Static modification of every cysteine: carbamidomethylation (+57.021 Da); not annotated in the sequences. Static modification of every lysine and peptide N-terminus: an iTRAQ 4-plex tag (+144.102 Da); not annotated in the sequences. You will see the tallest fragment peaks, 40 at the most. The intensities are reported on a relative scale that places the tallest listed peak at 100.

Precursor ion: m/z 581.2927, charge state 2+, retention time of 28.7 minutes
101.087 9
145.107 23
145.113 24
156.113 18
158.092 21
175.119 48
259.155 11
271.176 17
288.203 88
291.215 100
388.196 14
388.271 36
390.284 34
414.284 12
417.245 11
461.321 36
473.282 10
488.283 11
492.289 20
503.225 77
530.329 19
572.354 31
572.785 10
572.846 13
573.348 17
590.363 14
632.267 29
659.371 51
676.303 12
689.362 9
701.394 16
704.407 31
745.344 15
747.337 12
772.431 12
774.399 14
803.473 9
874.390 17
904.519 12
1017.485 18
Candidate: NEDELELR
Match confidence: 0.99
Error: -7.5 ppm; Share of listed intensity explained: 47%; Bonds covered: 7 of 7; Neutral mass: 1160.571 Da; Residues whose order the peaks leave open: none
Assignments:
145.107	intact tag
158.092	y1-NH3
175.119	y1
259.155	b1
271.176	y2-NH3
288.203	y2
388.196	b2
417.245	y3
503.225	b3
530.329	y4
572.785	prec-NH3^2
632.267	b4
659.371	y5
745.344	b5
774.399	y6
874.390	b6

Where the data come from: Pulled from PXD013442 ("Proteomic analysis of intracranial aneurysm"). Taxon: Homo sapiens. Sample conditions: material: brain vessel tissue; groups in itraq mix: control and three intracranial aneurysm subgroups (pooled). The enzyme used for digestion was trypsin. Instrument = LTQ Orbitrap; fragmentation = HCD.